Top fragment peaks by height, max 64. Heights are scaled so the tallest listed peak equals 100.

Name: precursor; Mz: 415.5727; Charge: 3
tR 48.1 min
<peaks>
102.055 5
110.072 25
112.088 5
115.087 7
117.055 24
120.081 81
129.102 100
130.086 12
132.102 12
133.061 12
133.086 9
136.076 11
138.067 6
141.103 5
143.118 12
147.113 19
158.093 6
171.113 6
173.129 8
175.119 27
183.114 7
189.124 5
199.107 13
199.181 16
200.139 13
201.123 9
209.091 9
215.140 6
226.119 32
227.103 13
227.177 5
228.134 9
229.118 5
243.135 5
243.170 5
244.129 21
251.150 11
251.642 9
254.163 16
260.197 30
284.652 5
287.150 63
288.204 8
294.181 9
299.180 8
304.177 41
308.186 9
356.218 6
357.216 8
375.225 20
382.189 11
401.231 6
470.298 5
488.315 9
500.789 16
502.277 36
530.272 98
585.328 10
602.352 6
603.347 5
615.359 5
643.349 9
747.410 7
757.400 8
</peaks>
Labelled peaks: 102.055 is E immonium | 112.088 is R-NH3 immonium | 120.081 is F immonium | 132.102 is y(1) | 243.170 is y(2)-NH3 | 260.197 is y(2) | 287.150 is b(2)-NH3 | 304.177 is b(2) | 357.216 is y(3)-H2O | 375.225 is y(3) | 401.231 is b(3) | 470.298 is y(4)-H2O | 502.277 is a(4) | 530.272 is b(4) | 585.328 is y(5)-NH3 | 602.352 is y(5) | 757.400 is b(6)
Top candidate: FRPEINLDKL
Match confidence: firm
PTMs: none | Calculated monoisotopic mass: 1243.6925 Da | Error: +3.0 ppm | Intensity explained: 42% | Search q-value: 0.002 | Protein match: Large ribosomal subunit protein uL15 (RpL27A, P41092) | Protein's organism: Drosophila melanogaster | Observed mass: 1243.696 Da | Specificity: one end was not made by the enzyme

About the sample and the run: This one is from Drosophila melanogaster. The peptides come from proteins digested with trypsin. Instrument: Q Exactive HF; fragmentation: HCD.